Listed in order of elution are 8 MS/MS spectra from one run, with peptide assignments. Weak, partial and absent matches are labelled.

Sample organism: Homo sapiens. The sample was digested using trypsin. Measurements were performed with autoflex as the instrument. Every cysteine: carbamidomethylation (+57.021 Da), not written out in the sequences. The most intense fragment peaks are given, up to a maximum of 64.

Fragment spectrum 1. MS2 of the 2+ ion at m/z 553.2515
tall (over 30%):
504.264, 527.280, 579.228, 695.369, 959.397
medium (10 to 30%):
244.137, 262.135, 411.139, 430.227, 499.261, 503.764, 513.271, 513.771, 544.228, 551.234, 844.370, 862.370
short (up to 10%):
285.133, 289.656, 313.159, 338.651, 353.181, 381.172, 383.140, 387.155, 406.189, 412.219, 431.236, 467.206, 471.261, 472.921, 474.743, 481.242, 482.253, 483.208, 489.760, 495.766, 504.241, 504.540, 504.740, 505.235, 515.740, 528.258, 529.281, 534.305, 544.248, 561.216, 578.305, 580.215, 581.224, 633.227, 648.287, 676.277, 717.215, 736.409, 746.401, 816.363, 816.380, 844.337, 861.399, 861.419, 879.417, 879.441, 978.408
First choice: SRS[Phospho]PAPPADK (firm)
Precursor neutral mass: 1104.488 Da
Labelled peaks: y2 262.14; y4 430.23; y5 527.28; y7 695.37; y8 862.37; b2 244.14; b3 411.14; b5 579.23; b6 676.28; b8 844.37; b9 959.40; y4-H2O 412.22; b3-H3PO4 313.16; b5-H2O 561.22; b6-H3PO4 578.31; b6-H3PO4 2+ 289.66; b8-H3PO4 746.40; b9-H3PO4 861.42; a3 383.14; a5 551.23; a6 648.29; precursor-H3PO4 2+ 504.26; precursor-H2O 2+ 544.25

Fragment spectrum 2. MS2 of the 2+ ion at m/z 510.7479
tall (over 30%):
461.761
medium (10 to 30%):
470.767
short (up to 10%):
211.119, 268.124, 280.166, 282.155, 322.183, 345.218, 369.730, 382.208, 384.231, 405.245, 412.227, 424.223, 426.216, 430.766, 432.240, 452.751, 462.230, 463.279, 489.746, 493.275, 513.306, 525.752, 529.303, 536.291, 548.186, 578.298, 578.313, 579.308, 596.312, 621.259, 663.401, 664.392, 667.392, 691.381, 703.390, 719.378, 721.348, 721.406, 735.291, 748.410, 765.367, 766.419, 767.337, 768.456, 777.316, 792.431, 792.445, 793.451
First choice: [Acetyl]-AAARPS[Phospho]LGR (firm)
Precursor neutral mass: 1019.481 Da
Labelled peaks: y3 345.22; y6 765.37; b4 412.23; y6-H3PO4 667.39; y8-H3PO4 2+ 405.25; b6-H3PO4 578.30; b7-H3PO4 691.38; b8-H3PO4 748.41; precursor-H3PO4 2+ 461.76

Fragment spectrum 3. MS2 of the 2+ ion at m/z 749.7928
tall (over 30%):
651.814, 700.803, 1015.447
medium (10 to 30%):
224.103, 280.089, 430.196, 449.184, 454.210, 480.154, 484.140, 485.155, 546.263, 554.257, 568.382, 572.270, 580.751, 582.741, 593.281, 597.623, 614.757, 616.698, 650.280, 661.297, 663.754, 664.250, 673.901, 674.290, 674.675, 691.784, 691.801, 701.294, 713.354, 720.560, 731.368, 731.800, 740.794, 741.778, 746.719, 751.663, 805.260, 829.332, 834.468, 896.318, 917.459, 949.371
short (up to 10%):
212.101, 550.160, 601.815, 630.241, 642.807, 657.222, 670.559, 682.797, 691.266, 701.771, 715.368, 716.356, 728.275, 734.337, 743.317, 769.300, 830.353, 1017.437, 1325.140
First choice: TAS[Phospho]GSSVTSLDGT[Phospho]R (speculative); or TASGS[Phospho]SVTSLDGT[Phospho]R (speculative); or TAS[Phospho]GSSVTS[Phospho]LDGTR (speculative); or TASGS[Phospho]SVTS[Phospho]LDGTR (speculative)
Too few site-determining ions to place the modification firmly.
Precursor neutral mass: 1497.571 Da
Labelled peaks (first sequence): y7 829.33; y9 1015.45; y12 2+ 663.75; b5 484.14; y4-H3PO4 430.20; y7-H3PO4 731.37; y9-H3PO4 917.46; y12-H3PO4 2+ 614.76; y13-H3PO4 2+ 650.28; b7-H3PO4 572.27; precursor-H3PO4 2+ 700.80; precursor-H2O 2+ 740.79; y12 2+ isotope 664.25

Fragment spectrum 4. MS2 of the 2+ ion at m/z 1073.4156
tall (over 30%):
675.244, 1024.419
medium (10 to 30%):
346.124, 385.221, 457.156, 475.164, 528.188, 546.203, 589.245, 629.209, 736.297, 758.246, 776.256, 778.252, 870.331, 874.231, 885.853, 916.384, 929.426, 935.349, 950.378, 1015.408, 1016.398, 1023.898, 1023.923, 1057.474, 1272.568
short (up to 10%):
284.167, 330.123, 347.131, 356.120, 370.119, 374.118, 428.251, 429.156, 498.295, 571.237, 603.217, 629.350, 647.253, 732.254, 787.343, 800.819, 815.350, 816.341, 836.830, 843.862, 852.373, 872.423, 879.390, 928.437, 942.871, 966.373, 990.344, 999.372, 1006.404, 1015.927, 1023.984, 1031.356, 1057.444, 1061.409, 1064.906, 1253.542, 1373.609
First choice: TDEEAEGPYS[Phospho]DNEMLTHK (firm)
Precursor neutral mass: 2144.817 Da
Labelled peaks: y2 284.17; y3 385.22; y4 498.30; y5 629.35; y7 872.42; y12 2+ 736.30; y13 2+ 800.82; b3 346.12; b4 475.16; b5 546.20; b6 675.24; b7 732.25; y12-H3PO4 1373.61; y14-H3PO4 2+ 787.34; y16-H3PO4 2+ 916.38; b4-H2O 457.16; b5-H2O 528.19; b10-H3PO4 1061.41; a6 647.25; precursor-H3PO4 2+ 1024.42; precursor-NH3 2+ 1064.91; DEE internal 374.12

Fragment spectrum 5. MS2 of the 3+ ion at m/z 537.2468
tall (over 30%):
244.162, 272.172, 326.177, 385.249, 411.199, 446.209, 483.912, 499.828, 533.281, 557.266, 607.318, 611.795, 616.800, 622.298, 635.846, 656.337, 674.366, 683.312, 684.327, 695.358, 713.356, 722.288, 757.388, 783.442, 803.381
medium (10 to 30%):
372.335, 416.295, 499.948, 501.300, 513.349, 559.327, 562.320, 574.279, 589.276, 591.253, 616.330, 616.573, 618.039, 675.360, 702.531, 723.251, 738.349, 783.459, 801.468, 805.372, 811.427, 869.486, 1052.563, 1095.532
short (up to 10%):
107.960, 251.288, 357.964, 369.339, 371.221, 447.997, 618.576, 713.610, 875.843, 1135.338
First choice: LMHSS[Phospho]SLTNSSIPR (speculative); or LMHS[Phospho]SSLTNSSIPR (speculative); or LMHSSS[Phospho]LTNSSIPR (speculative)
Too few site-determining ions to place the modification firmly.
Precursor neutral mass: 1608.719 Da
Labelled peaks (first sequence): y2 272.17; y3 385.25; y5 559.33; y12 2+ 683.31; b6 723.25; y6-NH3 656.34; y7-NH3 757.39; y8-H2O 869.49; b7-H3PO4 738.35; precursor 2+ 805.37

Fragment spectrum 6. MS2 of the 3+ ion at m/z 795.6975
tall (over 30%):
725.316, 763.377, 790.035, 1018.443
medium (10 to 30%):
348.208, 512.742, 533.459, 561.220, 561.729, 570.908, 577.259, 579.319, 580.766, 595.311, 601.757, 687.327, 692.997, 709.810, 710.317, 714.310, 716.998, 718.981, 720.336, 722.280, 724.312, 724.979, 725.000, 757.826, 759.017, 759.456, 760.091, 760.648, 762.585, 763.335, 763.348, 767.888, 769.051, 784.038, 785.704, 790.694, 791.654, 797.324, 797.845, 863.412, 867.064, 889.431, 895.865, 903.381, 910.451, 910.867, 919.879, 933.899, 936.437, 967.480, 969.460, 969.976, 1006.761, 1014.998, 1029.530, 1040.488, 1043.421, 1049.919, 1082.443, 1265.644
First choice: LVHSGSGCRS[Phospho]PSLGSDLTFATR (speculative); or LVHSGS[Phospho]GCRSPSLGSDLTFATR (speculative); or LVHS[Phospho]GSGCRSPSLGSDLTFATR (speculative); or LVHSGSGCRSPS[Phospho]LGSDLTFATR (speculative)
Too few site-determining ions to place the modification firmly.
Precursor neutral mass: 2384.071 Da
Labelled peaks (first sequence): y5 595.31; y8 910.45; y9 967.48; y19 2+ 1018.44; y20 3+ 724.98; b10 2+ 561.22; b13 2+ 709.81; y19-H3PO4 2+ 969.46; b9-H2O 936.44; precursor-NH3 3+ 790.04; b13 2+ isotope 710.32

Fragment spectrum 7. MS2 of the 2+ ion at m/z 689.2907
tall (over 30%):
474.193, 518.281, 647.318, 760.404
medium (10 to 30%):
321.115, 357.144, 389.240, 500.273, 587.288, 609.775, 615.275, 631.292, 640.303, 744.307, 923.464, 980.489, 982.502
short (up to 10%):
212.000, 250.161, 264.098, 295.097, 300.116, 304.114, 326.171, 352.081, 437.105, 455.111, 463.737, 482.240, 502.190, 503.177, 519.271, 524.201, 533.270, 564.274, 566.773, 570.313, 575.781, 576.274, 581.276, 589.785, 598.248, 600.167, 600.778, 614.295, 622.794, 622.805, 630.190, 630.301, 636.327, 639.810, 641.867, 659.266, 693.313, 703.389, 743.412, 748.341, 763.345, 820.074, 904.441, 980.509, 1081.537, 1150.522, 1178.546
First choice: ES[Phospho]TGYLEELEK (good)
Precursor neutral mass: 1376.567 Da
Labelled peaks: y3 389.24; y4 518.28; y5 647.32; y6 760.40; y7 923.46; y8 980.49; y9 1081.54; b4 455.11; y4-H2O 500.27; y5-NH3 630.30; y8-NH3 2+ 482.24; y10-H3PO4 2+ 575.78; b3-H3PO4 300.12; b4-H3PO4 357.14; b4-H2O 437.11; b5-H2O 600.17; precursor-H3PO4 2+ 640.30

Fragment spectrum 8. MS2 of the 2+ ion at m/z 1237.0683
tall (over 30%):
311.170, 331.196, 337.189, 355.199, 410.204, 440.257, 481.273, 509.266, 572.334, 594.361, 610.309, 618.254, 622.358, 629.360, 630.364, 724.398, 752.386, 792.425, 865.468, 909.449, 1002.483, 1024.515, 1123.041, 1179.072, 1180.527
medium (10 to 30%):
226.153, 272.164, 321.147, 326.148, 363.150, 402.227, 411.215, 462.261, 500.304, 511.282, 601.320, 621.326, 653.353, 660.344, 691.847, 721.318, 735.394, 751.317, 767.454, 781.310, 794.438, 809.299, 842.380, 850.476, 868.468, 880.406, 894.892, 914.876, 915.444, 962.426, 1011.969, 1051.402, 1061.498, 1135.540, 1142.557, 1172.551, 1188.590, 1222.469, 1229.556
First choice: IPGSPAVTAAS[Phospho]SNTDMTYGGLASPK (tentative); or IPGSPAVTAASS[Phospho]NTDMTYGGLASPK (speculative); or IPGSPAVTAASSNT[Phospho]DMTYGGLASPK (speculative)
Too few site-determining ions to place the modification firmly.
Precursor neutral mass: 2472.122 Da
Labelled peaks (first sequence): y3 331.20; y4 402.23; y6 572.33; y7 629.36; y8 792.43; y10 1024.52; y24 2+ 1180.53; b4 355.20; b7 622.36; b9 794.44; b10 865.47; y2-H2O 226.15; b4-H2O 337.19; a7 594.36; PGSPA internal 410.20; PAVTAA internal 511.28